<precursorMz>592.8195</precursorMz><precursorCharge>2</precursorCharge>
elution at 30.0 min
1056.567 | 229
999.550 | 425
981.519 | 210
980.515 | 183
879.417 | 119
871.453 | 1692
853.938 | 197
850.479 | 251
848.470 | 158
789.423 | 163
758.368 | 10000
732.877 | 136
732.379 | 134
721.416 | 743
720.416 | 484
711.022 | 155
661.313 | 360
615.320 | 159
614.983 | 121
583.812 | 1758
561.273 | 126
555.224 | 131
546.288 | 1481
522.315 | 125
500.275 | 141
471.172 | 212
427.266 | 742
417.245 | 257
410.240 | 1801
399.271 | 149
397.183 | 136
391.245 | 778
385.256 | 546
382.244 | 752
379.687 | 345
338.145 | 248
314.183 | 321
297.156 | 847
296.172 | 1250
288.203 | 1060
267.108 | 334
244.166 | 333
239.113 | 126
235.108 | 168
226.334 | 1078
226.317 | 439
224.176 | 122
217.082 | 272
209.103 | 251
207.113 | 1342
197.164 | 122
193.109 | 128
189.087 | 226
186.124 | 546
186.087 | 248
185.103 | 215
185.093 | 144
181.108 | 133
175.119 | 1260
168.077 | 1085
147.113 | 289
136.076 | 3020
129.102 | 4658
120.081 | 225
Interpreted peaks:
m/z 175.119: y1 +R
m/z 288.203: y2 +L
m/z 417.245: y3 +E
m/z 546.288: y4 +E
m/z 661.313: y5 +D
m/z 758.368: y6 +P
m/z 379.687: y6^2
m/z 871.453: y7 +I
m/z 999.550: y8 +K
m/z 500.275: y8^2
m/z 1056.567: y9 +G
m/z 186.087: b2 +QG
m/z 314.183: b3 +K
m/z 427.266: b4 +I
m/z 168.077: b2-H2O
m/z 296.172: b3-H2O
m/z 297.156: b3-NH3
m/z 410.240: b4-NH3
m/z 879.417: b8-H2O
m/z 399.271: a4
m/z 583.812: p-H2O^2
m/z 186.124: int. GK
m/z 471.172: int. PDEE
First choice: QGKIPDEELR
Match probability: 99%
Chemical formula: C50H85N15O18; Calculated monoisotopic mass: 1183.6197 Da; Matched intensity: 57%; Backbone bonds with an ion: 9 of 9; Order not shown by the fragments: none

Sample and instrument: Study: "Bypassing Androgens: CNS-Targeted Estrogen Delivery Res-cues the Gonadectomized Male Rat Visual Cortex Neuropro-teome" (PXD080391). The material is from Rattus norvegicus. Sample conditions: strain: Brown Norway; material: visual cortex. The proteins had been digested by trypsin. Spectra from Orbitrap Exploris 480.